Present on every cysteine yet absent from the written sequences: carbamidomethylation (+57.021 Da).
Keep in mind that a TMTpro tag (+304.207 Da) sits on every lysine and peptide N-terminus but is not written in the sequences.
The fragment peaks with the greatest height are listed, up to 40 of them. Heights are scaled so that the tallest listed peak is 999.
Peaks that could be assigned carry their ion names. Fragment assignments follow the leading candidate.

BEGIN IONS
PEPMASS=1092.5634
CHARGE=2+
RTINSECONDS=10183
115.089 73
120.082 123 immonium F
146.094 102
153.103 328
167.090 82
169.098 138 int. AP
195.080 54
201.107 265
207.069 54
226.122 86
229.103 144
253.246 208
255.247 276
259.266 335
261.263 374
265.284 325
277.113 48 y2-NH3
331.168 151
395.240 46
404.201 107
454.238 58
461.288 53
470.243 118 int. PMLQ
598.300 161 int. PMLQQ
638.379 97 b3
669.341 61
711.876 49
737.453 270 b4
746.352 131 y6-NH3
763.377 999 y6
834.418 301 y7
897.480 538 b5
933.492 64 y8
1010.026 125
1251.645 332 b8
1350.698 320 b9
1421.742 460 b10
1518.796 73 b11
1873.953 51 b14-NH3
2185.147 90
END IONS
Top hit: LGYVCPQEVAPMLQQF (confidence 90%)
PTMs: only the fixed ones; Formula: C93[13C]7H155N21[15N]2O27S2; Error: +2.0 ppm; Matched intensity: 55%; Bond coverage: 7 of 15; Specificity: one end was not made by the enzyme

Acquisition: The sample was prepared from Cricetulus griseus. Sample conditions: run type: fraction series; strain: CHO-K1 GS; material: cells; extract: tryptic peptides, high pH reversed-phase fraction; fraction: fraction 3. Digestion was done with trypsin. Data acquired on timsTOF Pro.